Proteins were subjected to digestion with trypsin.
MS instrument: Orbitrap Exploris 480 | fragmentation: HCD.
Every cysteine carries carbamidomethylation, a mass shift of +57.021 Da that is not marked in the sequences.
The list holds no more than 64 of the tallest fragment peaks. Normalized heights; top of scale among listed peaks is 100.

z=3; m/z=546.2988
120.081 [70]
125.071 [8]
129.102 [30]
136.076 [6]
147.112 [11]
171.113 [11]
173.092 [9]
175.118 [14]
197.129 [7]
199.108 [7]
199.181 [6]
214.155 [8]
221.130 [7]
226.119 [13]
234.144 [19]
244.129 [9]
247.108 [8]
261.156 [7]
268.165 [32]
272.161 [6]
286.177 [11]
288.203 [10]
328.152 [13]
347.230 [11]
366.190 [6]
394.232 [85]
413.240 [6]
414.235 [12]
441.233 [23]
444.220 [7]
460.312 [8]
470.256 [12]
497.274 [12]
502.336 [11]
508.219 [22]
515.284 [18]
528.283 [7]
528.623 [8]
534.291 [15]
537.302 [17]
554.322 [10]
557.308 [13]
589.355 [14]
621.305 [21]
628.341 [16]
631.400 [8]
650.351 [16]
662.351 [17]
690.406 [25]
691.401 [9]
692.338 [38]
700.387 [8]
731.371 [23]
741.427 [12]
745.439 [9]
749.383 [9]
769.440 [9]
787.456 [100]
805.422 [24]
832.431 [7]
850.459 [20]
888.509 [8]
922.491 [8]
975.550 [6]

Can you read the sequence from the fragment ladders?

Since the precursor at m/z 546.2988 has charge 3+, its neutral mass is 1635.875 Da.

Here is the y series, read from the C-terminus and starting from water plus a proton (19.018):
y1 147.112: +128.094 = K
y2 234.144: +87.032 = S
y3 347.230: +113.086 = L/I
y4 460.312: +113.082 = L/I
y5 589.355: +129.043 = E
y6 690.406: +101.051 = T
y7 787.456: +97.050 = P
y8 888.509: +101.053 = T
Difference between MH+ and the last y ion: 748.37 = residues not identified by this step

b fragments, read from the N-terminus, starting with one proton (1.007):
b2 244.129: +243.122 = a gap, perhaps D + K, or R + S
b4 414.235: +170.106 = a gap, perhaps A + V, or G + L/I
b5 515.284: +101.049 = T
b6 662.351: +147.067 = F
b7 749.383: +87.032 = S

What the steps support is [243.122][170.106]TFSTPTELLSK; they leave the rest open. Mass does not tell L from I, so L stands for either.

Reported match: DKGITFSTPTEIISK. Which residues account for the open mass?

DK weighs 243.122, for the gap of 243.122.
GI weighs 170.106, for the gap of 170.106.
Total: 1635.872 Da calculated, 1635.875 Da from the precursor.

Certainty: 99%
Matched peaks:
787.456: y7
394.232: y7(2+)
120.081: F immonium
129.102: y1-H2O
690.406: y6
731.371: b7-H2O
441.233: int PTEI
234.144: y2
515.284: b5
662.351: b6
589.355: y5
328.152: int PTE
226.119: b2-H2O
414.235: b4
497.274: b5-H2O
171.113: int GI
147.112: y1
347.230: y3
286.177: y5-H2O(2+)
554.322: int PTEII
749.383: b7
769.440: y7-H2O
244.129: b2
888.509: y8
460.312: y4
199.108: b4-NH3(2+)
272.161: int GIT
366.190: b7-H2O(2+)